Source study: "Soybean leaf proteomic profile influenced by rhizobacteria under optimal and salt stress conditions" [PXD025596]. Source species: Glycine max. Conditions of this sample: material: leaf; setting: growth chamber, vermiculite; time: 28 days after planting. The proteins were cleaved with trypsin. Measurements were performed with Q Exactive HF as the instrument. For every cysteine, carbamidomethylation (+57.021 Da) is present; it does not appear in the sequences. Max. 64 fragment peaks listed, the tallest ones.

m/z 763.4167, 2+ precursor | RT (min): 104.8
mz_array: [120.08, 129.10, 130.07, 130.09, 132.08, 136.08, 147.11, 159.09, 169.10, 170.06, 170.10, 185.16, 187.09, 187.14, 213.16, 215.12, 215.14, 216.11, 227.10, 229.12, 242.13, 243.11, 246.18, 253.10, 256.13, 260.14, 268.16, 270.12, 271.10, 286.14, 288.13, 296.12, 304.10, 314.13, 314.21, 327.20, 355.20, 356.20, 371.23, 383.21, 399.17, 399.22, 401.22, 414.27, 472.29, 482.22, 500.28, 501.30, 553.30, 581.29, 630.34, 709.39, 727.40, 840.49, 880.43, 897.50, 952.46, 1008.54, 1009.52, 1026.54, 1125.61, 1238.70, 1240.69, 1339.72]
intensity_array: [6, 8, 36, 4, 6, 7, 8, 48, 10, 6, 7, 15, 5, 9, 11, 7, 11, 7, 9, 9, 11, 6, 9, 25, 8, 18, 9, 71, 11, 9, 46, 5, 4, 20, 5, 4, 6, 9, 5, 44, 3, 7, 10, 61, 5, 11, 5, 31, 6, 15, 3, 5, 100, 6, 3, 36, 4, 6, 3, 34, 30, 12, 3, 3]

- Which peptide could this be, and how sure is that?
  WTIVEGLPESPAVK [very strong]

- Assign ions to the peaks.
    727.40 y7
  270.12 b2-H2O
  414.27 y4
  159.09 W immonium
  288.13 b2
  383.21 b3-H2O
  897.50 y9
  1026.54 y10
  501.30 y5
  1125.61 y11
  314.13 PES internal
  260.14 a2
  185.16 IV-CO internal
  581.29 PESPAV internal
  1238.70 y12
  213.16 IV internal
  215.14 TI internal
  169.10 PA internal
  401.22 b3
  268.16 GLP internal
  286.14 VEG internal
  227.10 PE internal
  187.14 TI-CO internal
  229.12 VE internal
  246.18 y2
  129.10 y1-H2O
  147.11 y1
  256.13 SPA internal
  399.22 IVEG internal
  1008.54 y10-H2O
  355.20 y7-H2O²⁺
  840.49 y8
  296.12 PES-H2O internal
  314.21 TIV internal
  472.29 a4
  709.39 y7-H2O
  500.28 b4
  130.09 y1-NH3
  630.34 y6
  1009.52 y10-NH3

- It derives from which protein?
  Uncharacterized protein (LOC100799817, I1KYX0), residues 111 to 124 (shared; other genes: 1).

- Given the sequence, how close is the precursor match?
  Theory gives m/z 763.4167; the error is then 0.0 ppm.

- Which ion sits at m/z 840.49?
  At m/z 840.49 the ion is y8, which denotes the last 8 residues (LPESPAVK), charge 1+.